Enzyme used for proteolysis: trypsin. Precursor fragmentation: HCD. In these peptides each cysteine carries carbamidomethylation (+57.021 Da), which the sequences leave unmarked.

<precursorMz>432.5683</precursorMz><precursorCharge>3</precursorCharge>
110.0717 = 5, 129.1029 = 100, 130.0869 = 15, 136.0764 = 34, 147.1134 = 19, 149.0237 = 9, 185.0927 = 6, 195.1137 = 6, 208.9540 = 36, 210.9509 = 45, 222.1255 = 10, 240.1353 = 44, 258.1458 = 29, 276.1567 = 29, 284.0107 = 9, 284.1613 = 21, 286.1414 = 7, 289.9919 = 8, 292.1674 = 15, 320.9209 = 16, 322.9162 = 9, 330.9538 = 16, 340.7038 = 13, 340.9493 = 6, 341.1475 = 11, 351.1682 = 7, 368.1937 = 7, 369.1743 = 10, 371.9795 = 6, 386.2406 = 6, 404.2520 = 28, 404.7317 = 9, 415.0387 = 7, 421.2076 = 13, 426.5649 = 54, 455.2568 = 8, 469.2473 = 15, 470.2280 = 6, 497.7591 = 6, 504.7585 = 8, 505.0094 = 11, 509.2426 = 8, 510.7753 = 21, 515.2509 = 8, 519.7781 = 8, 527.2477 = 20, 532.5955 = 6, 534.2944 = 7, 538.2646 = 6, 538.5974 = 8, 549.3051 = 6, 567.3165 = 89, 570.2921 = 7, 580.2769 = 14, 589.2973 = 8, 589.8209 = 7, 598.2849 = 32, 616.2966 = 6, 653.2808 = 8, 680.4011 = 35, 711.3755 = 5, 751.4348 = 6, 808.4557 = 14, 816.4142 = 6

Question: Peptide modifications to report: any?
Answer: The answer is no.

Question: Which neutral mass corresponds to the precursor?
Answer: From (m/z − 1.00728) × 3 we get 1294.683 Da.

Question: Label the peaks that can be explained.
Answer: 147.1134: y1 | 276.1567: y2 | 404.2520: y3 | 567.3165: y4 | 284.1613: y4 2+ | 680.4011: y5 | 340.7038: y5 2+ | 751.4348: y6 | 808.4557: y7 | 404.7317: y7 2+ | 455.2568: y8 2+ | 519.7781: y9 2+ | 258.1458: b2 | 616.2966: b6 | 510.7753: b9 2+ | 129.1029: y1-H2O | 130.0869: y1-NH3 | 386.2406: y3-H2O | 549.3051: y4-H2O | 240.1353: b2-H2O | 369.1743: b3-H2O | 185.0927: b3-H2O 2+ | 470.2280: b4-H2O | 527.2477: b5-H2O | 598.2849: b6-H2O | 711.3755: b7-H2O | 426.5649: precursor-H2O 3+ | 292.1674: int(YK) | 421.2076: int(YKE) | 534.2944: int(LYKE) | 136.0764: imm. Y

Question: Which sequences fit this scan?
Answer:
1. EKETGALYKEK: 0.99

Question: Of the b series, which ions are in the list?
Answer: b2, b6 and b9.

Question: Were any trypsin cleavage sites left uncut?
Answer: Missed sites: 2, after K2 and K9.